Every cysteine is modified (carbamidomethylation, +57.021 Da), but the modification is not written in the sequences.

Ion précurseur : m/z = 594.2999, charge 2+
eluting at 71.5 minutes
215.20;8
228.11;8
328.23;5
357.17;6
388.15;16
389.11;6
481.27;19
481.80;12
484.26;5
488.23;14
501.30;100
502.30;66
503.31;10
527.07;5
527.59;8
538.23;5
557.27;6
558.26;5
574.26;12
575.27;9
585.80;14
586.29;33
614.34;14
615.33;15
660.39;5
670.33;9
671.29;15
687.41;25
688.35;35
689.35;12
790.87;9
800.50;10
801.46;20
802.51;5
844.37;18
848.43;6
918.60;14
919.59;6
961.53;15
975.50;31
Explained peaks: 501.30 is y4 | 614.34 is y5 +L | 800.50 is y6 +W | 228.11 is b2 +LN | 388.15 is b3 +C | 574.26 is b4 +W | 687.41 is b5 +L | 484.26 is y4-NH3 | 557.27 is b4-NH3 | 670.33 is b5-NH3
Match: LNCWLPTQR (very high)
Mass error: -5.4 ppm | Intensity explained: 32% | Cleavages seen: 4 of 8 | Precursor neutral mass: 1186.585 Da | Residues whose order the peaks leave open: L1-N2, P6-R9

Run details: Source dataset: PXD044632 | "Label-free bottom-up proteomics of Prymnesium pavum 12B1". The sample material stems from Prymnesium parvum. Experimental condition: strain: 12B1; material: lyophilized cell pellet; extract: tryptic peptides (urea/SDS lysate). Cleavage enzyme: trypsin. Fragment spectra were generated by CID and measured on Orbitrap Fusion. The fragment scans are low resolution (about ±0.5 m/z).